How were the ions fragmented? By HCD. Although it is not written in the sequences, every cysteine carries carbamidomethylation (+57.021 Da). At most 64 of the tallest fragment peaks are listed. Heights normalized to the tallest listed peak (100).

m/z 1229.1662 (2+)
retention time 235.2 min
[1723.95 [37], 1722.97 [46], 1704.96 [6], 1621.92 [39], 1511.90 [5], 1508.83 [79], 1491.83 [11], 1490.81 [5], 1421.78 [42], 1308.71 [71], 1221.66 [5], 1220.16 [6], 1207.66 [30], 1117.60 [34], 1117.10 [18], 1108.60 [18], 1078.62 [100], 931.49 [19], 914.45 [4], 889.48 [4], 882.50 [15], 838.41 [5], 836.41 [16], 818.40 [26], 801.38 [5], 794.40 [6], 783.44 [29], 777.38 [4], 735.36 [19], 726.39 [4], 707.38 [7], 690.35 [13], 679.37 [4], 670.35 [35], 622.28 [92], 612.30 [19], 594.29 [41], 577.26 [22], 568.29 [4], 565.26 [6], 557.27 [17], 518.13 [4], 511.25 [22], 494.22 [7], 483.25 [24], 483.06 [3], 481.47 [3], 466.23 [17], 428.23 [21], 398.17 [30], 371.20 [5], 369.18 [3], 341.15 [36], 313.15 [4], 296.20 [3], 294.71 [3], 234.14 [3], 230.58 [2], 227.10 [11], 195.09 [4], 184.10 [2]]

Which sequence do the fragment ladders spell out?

Precursor m/z = 1229.1662, charge = 2+, neutral mass = 2456.318 Da.

y series, C-terminal residue first, counted from water plus a proton (19.018):
y2 234.14: +215.12 = a gap, perhaps K + S
y3 371.20: +137.06 = H
y4 428.23: +57.03 = G
y5 557.27: +129.04 = E
y6 670.35: +113.08 = L/I
y7 783.44: +113.09 = L/I
y8 882.50: +99.06 = V
y10 1078.62: +196.12 = a gap, perhaps P + V
y11 1207.66: +129.04 = E
y12 1308.71: +101.05 = T
y13 1421.78: +113.07 = L/I
y14 1508.83: +87.05 = S
y15 1621.92: +113.09 = L/I
y16 1722.97: +101.05 = T
Step from the final y ion to the whole peptide (MH+): 734.36 = an unassigned stretch

b ions read from the N-terminal end; the starting point is a proton (1.007):
b 565.26: +564.25 = an unassigned stretch
b 622.28: +57.02 = G
b 735.36: +113.08 = L/I
b 836.41: +101.05 = T

So far the sequence reads [564.25]GLTLSLTE[196.12]VLLEGH[215.12], with masses in place of the unread parts. Leu and Ile weigh the same, so both are written L.

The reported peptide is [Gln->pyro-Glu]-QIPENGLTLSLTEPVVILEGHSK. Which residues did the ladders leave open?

564.25 Da is [Gln->pyro-Glu]-QIPEN, whose residues add up to 564.254.
196.12 Da is PV, whose residues add up to 196.121.
215.12 Da is SK, whose residues add up to 215.127.
The peptide's calculated mass is 2456.316 Da.

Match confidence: 99%
Peak assignments:
- 1078.62: y10
- 622.28: b6
- 1508.83: y14
- 1308.71: y12
- 1722.97: y16
- 1421.78: y13
- 594.29: a6
- 1621.92: y15
- 341.15: int. PEN
- 670.35: y6
- 1117.60: y21(2+) M+1
- 398.17: int. PENG
- 1207.66: y11
- 783.44: y7
- 818.40: b8-H2O
- 511.25: int. PENGL
- 428.23: y4
- 735.36: b7
- 612.30: int. PENGLT
- 931.49: b9-H2O
- 1117.10: y21(2+)
- 1108.60: y21-NH3(2+)
- 557.27: y5
- 836.41: b8
- 882.50: y8
- 227.10: int. PE
- 1491.83: y14-NH3
- 707.38: a7
- 1220.16: precursor-H2O(2+)
- 1704.96: y16-H2O
- 565.26: b5
- 371.20: y3
- 1490.81: y14-H2O
- 195.09: int. GH
- 296.20: int. PVV
- 234.14: y2